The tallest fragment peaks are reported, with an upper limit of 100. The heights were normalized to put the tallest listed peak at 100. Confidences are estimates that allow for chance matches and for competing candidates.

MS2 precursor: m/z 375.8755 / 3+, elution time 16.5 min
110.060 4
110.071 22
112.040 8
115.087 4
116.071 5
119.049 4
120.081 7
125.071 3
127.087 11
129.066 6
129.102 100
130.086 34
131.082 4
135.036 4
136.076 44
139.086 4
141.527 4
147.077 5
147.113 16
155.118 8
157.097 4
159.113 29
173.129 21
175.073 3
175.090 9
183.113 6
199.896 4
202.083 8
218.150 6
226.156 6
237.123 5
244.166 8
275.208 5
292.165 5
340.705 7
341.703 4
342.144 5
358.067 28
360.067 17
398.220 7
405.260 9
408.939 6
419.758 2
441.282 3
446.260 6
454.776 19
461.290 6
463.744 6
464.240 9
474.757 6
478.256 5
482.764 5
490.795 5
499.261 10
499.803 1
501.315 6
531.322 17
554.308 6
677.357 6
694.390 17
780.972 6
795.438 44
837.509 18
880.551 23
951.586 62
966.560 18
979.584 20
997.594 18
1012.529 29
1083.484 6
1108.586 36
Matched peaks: y1 +K 147.113 | y4 +VRE 531.322 | y5 +Y 694.390 | y6 +T 795.438 | y6++ 398.220 | y7++ +M 463.744 | y8++ +A 499.261 | y1-H2O 129.102 | y1-NH3 130.086 | y5-NH3 677.357 | b2-NH3 183.113 | imm. Y 136.076
Best hit: KAMTYVREK
Certainty: confident
Theoretical neutral mass: 1124.6012 Da
Explained intensity: 33%
Backbone bonds with an ion: 6 of 8
From protein: Collagen alpha-1(XII) chain (COL12A1, Q99715)
Organism: Homo sapiens
Neutral mass: 1124.605 Da
Order not fixed by the main ion series: V6-E8

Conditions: Taxonomy: Homo sapiens. HLA class I immunopeptidomics of primary colorectal tumours was combined with matched RNA-seq. The aim was to find tumour-associated and aberrantly expressed tumour-specific antigens, and to test whether microsatellite-stable tumours are antigen poor compared with microsatellite-unstable ones. Each tumour gave one immunoprecipitation, injected twice. Recorded for this sample: material: primary tumor tissue (colon); clinical group: colorectal adenocarcinoma; extract: HLA class I peptides (W6/32 immunoprecipitation). The peptides were measured without protease digestion. Instrument used: Orbitrap Ascend.